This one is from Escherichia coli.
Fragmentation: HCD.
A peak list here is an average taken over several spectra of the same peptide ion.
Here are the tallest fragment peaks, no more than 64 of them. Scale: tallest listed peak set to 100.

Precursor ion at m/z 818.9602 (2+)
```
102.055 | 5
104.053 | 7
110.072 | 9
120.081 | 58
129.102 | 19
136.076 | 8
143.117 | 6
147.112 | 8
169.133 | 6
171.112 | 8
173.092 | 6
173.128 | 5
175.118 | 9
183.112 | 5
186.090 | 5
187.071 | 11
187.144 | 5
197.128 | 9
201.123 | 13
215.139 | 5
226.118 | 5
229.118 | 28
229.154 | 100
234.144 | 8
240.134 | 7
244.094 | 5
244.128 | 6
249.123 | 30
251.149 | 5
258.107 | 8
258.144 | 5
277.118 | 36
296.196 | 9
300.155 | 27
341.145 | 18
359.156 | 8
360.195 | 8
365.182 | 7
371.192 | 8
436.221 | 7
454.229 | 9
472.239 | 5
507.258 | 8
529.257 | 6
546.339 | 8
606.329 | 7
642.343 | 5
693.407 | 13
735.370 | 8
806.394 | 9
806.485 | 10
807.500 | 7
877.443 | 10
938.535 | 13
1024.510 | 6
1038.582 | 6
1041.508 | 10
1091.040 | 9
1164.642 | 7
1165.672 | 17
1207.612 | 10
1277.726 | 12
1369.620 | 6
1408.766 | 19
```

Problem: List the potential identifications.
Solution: IDAATPVVLHFLMPL
Assignment confidence: near certain, 99%

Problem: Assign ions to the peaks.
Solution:
m/z 104.053: M immonium
m/z 110.072: H immonium
m/z 120.081: F immonium
m/z 169.133: int PV-CO
m/z 173.092: int AT
m/z 187.071: int DA
m/z 197.128: int PV
m/z 201.123: a2
m/z 226.118: int AAT-H2O
m/z 229.118: b2
m/z 229.154: y2
m/z 244.128: int AAT
m/z 251.149: int LH
m/z 258.107: int DAA
m/z 296.196: int PVV
m/z 300.155: b3
m/z 359.156: int DAAT
m/z 360.195: y3
m/z 371.192: b4
m/z 454.229: b5-H2O
m/z 472.239: b5
m/z 529.257: int HFLM
m/z 546.339: int PVVLH
m/z 693.407: int PVVLHF
m/z 1164.642: b11
m/z 1165.672: y10
m/z 1277.726: b12
m/z 1408.766: b13

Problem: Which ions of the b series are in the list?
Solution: b2, b3, b4, b5, b11, b12 and b13.

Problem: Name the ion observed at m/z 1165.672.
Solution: The peak at m/z 1165.672 is the ion y10, which here means the last 10 residues (PVVLHFLMPL), charge 1+.

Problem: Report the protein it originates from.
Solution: Uncharacterized HTH-type transcriptional regulator YafC (yafC, P30864), residues 97 to 111.